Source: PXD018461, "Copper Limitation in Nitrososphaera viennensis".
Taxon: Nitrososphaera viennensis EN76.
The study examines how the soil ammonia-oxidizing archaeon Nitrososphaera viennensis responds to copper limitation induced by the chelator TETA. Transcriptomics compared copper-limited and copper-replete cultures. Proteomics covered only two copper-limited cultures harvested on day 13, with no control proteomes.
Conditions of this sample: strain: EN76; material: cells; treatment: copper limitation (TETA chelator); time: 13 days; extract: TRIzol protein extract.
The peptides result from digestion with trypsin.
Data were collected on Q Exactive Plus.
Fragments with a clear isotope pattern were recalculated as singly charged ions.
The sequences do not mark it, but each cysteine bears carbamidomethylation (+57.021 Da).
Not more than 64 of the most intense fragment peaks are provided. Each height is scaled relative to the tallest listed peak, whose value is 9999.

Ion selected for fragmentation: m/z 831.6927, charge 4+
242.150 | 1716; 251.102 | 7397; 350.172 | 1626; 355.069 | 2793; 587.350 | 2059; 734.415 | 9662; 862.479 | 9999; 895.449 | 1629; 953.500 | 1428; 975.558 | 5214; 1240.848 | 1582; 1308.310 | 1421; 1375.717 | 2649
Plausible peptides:
* SYVFLNPDRVALQDVTGQMTILQFAQAGLK - low
Neutral mass: 3322.742 Da
What each peak is: 242.150 (internal LQ), 251.102 (b2), 350.172 (b3), 587.350 (y6), 734.415 (y7), 862.479 (y8), 975.558 (y9), 1375.717 (b12)